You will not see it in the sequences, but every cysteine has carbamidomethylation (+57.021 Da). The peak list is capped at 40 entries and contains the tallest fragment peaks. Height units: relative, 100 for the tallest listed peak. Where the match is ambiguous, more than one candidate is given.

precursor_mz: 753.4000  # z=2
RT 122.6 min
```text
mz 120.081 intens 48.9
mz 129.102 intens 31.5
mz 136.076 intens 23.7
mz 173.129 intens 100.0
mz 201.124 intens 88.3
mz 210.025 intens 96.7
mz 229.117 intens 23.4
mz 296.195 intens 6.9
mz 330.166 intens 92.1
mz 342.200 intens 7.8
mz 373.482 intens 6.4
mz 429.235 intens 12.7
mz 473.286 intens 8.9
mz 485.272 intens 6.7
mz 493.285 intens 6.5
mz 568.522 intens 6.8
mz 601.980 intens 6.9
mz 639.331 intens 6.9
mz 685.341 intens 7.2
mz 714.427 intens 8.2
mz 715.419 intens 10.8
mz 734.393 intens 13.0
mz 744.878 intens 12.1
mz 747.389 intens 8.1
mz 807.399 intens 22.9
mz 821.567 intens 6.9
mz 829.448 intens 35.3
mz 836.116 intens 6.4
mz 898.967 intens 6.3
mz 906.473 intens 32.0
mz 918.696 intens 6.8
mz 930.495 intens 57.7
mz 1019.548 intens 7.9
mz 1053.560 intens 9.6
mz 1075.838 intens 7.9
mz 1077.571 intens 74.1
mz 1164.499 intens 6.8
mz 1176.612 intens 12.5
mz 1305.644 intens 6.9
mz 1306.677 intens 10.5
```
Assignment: SIEVFTDQLNLAR
Chance of being right: 0.99
Modified residues: none
Molecular formula: C66H108N18O22
Calculated monoisotopic mass: 1504.7886 Da
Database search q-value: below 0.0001
Source protein: FYVE-type domain-containing protein (rabn-5, Q19088)
Protein positions: 124-136
Organism: Caenorhabditis elegans
Identified fragments:
```text
mz 120.081 intens 48.9 imm. F
mz 129.102 intens 31.5 none
mz 136.076 intens 23.7 none
mz 173.129 intens 100.0 a2+
mz 201.124 intens 88.3 b2+
mz 210.025 intens 96.7 none
mz 229.117 intens 23.4 EV internal
mz 296.195 intens 6.9 none
mz 330.166 intens 92.1 b3+
mz 342.200 intens 7.8 IEV internal
mz 373.482 intens 6.4 none
mz 429.235 intens 12.7 b4+
mz 473.286 intens 8.9 y4+
mz 485.272 intens 6.7 none
mz 493.285 intens 6.5 none
mz 568.522 intens 6.8 none
mz 601.980 intens 6.9 none
mz 639.331 intens 6.9 none
mz 685.341 intens 7.2 none
mz 714.427 intens 8.2 y6+
mz 715.419 intens 10.8 none
mz 734.393 intens 13.0 none
mz 744.878 intens 12.1 none
mz 747.389 intens 8.1 none
mz 807.399 intens 22.9 none
mz 821.567 intens 6.9 none
mz 829.448 intens 35.3 y7+
mz 836.116 intens 6.4 none
mz 898.967 intens 6.3 none
mz 906.473 intens 32.0 none
mz 918.696 intens 6.8 none
mz 930.495 intens 57.7 y8+
mz 1019.548 intens 7.9 none
mz 1053.560 intens 9.6 none
mz 1075.838 intens 7.9 none
mz 1077.571 intens 74.1 y9+
mz 1164.499 intens 6.8 none
mz 1176.612 intens 12.5 none
mz 1305.644 intens 6.9 none
mz 1306.677 intens 10.5 none
```

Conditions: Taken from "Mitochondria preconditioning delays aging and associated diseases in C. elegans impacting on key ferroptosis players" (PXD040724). Source species: Caenorhabditis elegans. The sample: material: whole worms; extract: tryptic digest of worm lysate. The proteins underwent trypsin digestion. Tandem mass spectra were obtained on Q Exactive.